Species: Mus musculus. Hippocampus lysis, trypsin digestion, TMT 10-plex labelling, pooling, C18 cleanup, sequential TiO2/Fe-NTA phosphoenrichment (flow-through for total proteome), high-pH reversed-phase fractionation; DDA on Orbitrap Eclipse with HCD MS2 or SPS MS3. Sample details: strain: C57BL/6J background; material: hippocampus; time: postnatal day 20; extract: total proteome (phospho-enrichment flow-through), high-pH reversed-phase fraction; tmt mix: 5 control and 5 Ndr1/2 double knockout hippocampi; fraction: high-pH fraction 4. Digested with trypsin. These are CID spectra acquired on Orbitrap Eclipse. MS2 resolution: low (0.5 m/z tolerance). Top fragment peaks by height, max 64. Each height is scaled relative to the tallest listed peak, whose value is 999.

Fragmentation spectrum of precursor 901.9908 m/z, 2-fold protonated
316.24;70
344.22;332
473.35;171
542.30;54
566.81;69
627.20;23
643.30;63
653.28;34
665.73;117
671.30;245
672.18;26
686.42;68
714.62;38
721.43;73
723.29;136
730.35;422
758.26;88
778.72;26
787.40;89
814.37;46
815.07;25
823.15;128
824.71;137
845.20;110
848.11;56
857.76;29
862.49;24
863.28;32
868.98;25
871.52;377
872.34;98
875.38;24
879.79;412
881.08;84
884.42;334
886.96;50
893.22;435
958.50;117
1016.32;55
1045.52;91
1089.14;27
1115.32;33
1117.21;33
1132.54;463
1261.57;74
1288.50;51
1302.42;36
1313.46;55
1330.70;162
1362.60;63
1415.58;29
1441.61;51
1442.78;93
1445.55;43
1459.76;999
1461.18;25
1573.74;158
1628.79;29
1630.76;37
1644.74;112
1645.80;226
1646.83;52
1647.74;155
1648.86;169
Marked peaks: 316.24 a1 | 344.22 b1 | 473.35 y2 | 542.30 b3 | 566.81 y9 2+ | 643.30 a4 | 653.28 b4-H2O | 665.73 b11 2+ | 671.30 b4 | 672.18 b4 isotope | 686.42 y4 | 721.43 y12-H2O 2+ | 730.35 y12 2+ or a5 | 758.26 b5 | 787.40 y5 | 884.42 b7-H2O or y6-NH3 | 893.22 prec-H2O 2+ | 958.50 y7 | 1016.32 b8 | 1045.52 y8 | 1132.54 y9 | 1261.57 y10 | 1330.70 b11 | 1362.60 y11 | 1441.61 y12-H2O | 1442.78 y12-NH3 | 1459.76 y12
Top hit: [+229.1629]-NPTESSGNTGRPK[+229.1629] - 99%
Chemical formula: C69[13C]8H129N21[15N]2O26; Theoretical neutral mass: 1801.9688 Da; Precursor mass error: -1.0 ppm; Share of listed intensity explained: 61%; Cleavages seen: 9 of 12; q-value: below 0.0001; Species: Mus musculus; Residues the ladder does not order: G7-N8, G10-R11, P12-K13